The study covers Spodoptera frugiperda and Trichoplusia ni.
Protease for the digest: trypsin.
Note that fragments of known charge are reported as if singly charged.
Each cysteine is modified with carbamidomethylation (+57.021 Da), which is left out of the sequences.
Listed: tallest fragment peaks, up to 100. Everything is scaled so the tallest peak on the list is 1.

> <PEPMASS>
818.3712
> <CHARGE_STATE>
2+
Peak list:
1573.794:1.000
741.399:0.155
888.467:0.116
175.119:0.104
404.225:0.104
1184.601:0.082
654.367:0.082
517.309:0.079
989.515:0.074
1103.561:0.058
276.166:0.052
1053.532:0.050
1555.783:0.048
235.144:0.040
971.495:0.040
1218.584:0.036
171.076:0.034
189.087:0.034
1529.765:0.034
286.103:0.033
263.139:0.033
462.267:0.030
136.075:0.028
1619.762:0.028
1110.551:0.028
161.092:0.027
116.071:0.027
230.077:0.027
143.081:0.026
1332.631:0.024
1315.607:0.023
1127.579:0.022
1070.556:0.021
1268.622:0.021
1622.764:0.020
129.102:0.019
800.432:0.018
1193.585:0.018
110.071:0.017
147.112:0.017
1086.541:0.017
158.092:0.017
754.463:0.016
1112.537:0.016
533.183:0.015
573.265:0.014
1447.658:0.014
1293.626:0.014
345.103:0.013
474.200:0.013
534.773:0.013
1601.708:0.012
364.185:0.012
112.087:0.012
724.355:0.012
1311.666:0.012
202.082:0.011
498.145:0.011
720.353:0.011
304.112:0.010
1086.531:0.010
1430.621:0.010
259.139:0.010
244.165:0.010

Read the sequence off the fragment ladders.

Neutral mass 1634.728 Da (precursor m/z 818.3712, 2+).

The y ladder begins at 19.018 (water plus a proton) and is read from the C-terminus:
y1 175.119: +156.101 = R
y2 276.166: +101.047 = T
y3 404.225: +128.059 = Q
y4 517.309: +113.084 = L/I
y5 654.367: +137.058 = H
y6 741.399: +87.032 = S
y7 888.467: +147.068 = F
y8 989.515: +101.048 = T
y9 1103.561: +114.046 = N
y10 1218.584: +115.023 = D
y11 1332.631: +114.047 = N
y12 1447.658: +115.027 = D
Step from the final y ion to the whole peptide (MH+): 188.08 = maybe G + M, or S + T; order not shown

With a proton (1.007) as the starting point, the b ladder from the N-terminus reads:
b2 189.087: +188.080 = maybe G + M, or S + T; order not shown
b3 304.112: +115.025 = D
b5 533.183: +229.071 = maybe D + N; order not shown

These steps get as far as [gap 188.080]DNDNTFSHLQTR, leaving the gaps open. Any L could be I.

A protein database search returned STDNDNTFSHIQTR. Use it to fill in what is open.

188.080 Da is ST, whose residues add up to 188.080.
Calculated mass 1634.728 Da; observed 1634.728 Da.

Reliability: 99%
Peak identities: imm H at 110.071, imm R-NH3 at 112.087, y1-NH3 at 158.092, a2 at 161.092, b2-H2O at 171.076, y1 at 175.119, b2 at 189.087, y2-NH3 at 259.139, y2 at 276.166, b3-H2O at 286.103, b3 at 304.112, DND internal at 345.103, y3 at 404.225, y4 at 517.309, b5 at 533.183, y5 at 654.367, y6 at 741.399, y7 at 888.467, y8-H2O at 971.495, y8 at 989.515, y9-NH3 at 1086.531, y9 at 1103.561, y10 at 1218.584, y11-NH3 at 1315.607, y11 at 1332.631, y12-NH3 at 1430.621, y12 at 1447.658